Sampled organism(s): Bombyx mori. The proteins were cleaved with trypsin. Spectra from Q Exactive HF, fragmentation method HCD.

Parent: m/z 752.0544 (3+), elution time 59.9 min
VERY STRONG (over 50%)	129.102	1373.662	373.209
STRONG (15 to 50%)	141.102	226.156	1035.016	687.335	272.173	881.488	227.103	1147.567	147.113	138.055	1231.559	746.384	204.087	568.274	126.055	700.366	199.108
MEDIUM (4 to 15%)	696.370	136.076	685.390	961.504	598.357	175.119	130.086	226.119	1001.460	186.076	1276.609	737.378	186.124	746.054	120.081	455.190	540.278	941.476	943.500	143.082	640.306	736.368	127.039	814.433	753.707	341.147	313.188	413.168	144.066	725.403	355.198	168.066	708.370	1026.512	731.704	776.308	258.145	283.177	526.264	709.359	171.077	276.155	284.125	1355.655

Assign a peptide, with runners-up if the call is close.
[+57.0215]-KPQDNLKPEGEFESPKPEK
Estimated confidence: 0.85
Next best: K[+57.0215]PQDNLKPEGEFESPKPEK 0.05
Localization is not certain.

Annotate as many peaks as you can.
{"147.113": "y1", "276.155": "y2", "373.209": "y3", "598.357": "y5", "685.390": "y6", "814.433": "y7", "961.504": "y8", "1147.567": "y10", "1276.609": "y11", "1373.662": "y12", "687.335": "y12 2+", "1035.016": "y18 2+", "186.124": "b1", "283.177": "b2", "526.264": "b4", "640.306": "b5", "881.488": "b7", "941.476": "b16 2+", "129.102": "y1-H2O", "130.086": "y1-NH3", "258.145": "y2-H2O", "355.198": "y3-H2O", "1355.655": "y12-H2O", "736.368": "b6-NH3", "746.054": "parent-H2O 3+", "746.384": "parent-NH3 3+", "199.108": "PE-CO internal", "226.119": "PQ internal", "226.156": "KP internal", "227.103": "PE internal", "284.125": "PEG internal", "313.188": "SPK internal", "341.147": "PQD internal", "413.168": "PEGE internal", "455.190": "PQDN internal", "568.274": "PQDNL internal", "696.370": "PQDNLK internal", "120.081": "imm. F"}

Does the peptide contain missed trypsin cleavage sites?
No missed sites.

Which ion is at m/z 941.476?
For m/z 941.476, the assignment is b16 2+: the first 16 residues (KPQDNLKPEGEFESPK), charge 2+.